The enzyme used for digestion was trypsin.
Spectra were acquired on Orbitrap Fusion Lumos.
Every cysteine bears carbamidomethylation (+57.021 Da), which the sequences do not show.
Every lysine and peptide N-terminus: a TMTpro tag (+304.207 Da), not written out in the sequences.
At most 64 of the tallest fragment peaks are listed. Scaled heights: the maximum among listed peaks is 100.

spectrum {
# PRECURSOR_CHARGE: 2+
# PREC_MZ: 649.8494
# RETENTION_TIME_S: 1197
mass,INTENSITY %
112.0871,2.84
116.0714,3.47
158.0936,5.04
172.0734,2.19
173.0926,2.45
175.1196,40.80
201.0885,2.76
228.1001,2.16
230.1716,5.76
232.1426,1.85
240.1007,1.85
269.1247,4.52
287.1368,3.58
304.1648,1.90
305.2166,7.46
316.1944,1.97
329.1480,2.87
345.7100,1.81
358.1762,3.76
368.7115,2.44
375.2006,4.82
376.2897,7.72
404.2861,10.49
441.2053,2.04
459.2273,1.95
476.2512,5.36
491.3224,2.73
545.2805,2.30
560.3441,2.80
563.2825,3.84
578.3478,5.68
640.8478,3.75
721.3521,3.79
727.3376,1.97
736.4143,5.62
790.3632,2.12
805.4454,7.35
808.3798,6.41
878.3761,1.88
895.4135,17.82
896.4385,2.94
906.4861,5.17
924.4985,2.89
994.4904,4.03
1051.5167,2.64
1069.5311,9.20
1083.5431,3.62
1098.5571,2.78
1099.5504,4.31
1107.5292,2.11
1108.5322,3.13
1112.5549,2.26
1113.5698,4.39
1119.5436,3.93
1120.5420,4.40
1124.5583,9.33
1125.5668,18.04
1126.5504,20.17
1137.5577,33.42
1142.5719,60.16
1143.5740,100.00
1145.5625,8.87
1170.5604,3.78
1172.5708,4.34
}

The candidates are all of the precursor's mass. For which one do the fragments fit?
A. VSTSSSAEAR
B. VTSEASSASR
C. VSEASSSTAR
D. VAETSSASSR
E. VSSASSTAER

Candidate E. In terms of matched b and y ions, the counts are 8 for A, 4 for B, 6 for C, 4 for D and 14 for E.

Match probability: 0.99
Assigned peaks: [(112.0871, "R-NH3 immonium"), (158.0936, "y1-NH3"), (175.1196, "y1"), (287.1368, "y2-NH3"), (304.1648, "y2"), (305.2166, "tag ion"), (358.1762, "y3-NH3"), (375.2006, "y3"), (376.2897, "a1"), (404.2861, "b1"), (459.2273, "y4-NH3"), (476.2512, "y4"), (491.3224, "b2"), (560.3441, "b3-H2O"), (563.2825, "y5"), (578.3478, "b3"), (640.8478, "prec-H2O++"), (721.3521, "y7"), (736.4143, "b5"), (790.3632, "y8-H2O"), (805.4454, "b6-H2O"), (808.3798, "y8"), (878.3761, "y9-NH3"), (895.4135, "y9"), (906.4861, "b7-H2O"), (924.4985, "b7"), (1124.5583, "b9")]